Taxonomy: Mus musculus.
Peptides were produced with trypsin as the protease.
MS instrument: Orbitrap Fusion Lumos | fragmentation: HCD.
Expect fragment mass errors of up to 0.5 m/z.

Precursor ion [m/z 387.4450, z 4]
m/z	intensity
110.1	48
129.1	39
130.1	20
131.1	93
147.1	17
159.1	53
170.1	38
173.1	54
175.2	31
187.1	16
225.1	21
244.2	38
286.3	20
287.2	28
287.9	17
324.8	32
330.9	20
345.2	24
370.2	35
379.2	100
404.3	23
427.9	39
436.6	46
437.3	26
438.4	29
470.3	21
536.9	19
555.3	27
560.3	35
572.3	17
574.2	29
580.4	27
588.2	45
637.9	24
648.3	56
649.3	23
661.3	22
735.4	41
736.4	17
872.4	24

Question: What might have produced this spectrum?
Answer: SANDSTVHSPFTKR - 0.99

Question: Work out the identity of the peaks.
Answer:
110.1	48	imm H
129.1	39	?
130.1	20	?
131.1	93	a2
147.1	17	?
159.1	53	b2
170.1	38	?
173.1	54	?
175.2	31	y1
187.1	16	?
225.1	21	?
244.2	38	?
286.3	20	?
287.2	28	?
287.9	17	?
324.8	32	y8 3+ or y5 2+
330.9	20	?
345.2	24	?
370.2	35	b4-H2O
379.2	100	?
404.3	23	y3
427.9	39	?
436.6	46	y7 2+
437.3	26	?
438.4	29	?
470.3	21	?
536.9	19	y9 2+
555.3	27	?
560.3	35	?
572.3	17	b11 2+
574.2	29	?
580.4	27	y10 2+
588.2	45	?
637.9	24	y11 2+
648.3	56	y5
649.3	23	y5 13C
661.3	22	?
735.4	41	y6
736.4	17	y6 13C
872.4	24	y7

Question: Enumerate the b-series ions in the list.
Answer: b2 and b11.

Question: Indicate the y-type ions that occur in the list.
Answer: y1, y3, y5, y6, y7, y9, y10 and y11.

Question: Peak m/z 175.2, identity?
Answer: m/z 175.2 is identified as y1, representing the last residue (R), charge 1+.

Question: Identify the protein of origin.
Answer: Ubiquitin-associated protein 2-like (Ubap2l, Q80X50), residues 428 to 441 (not unique: other genes encoding it, 1).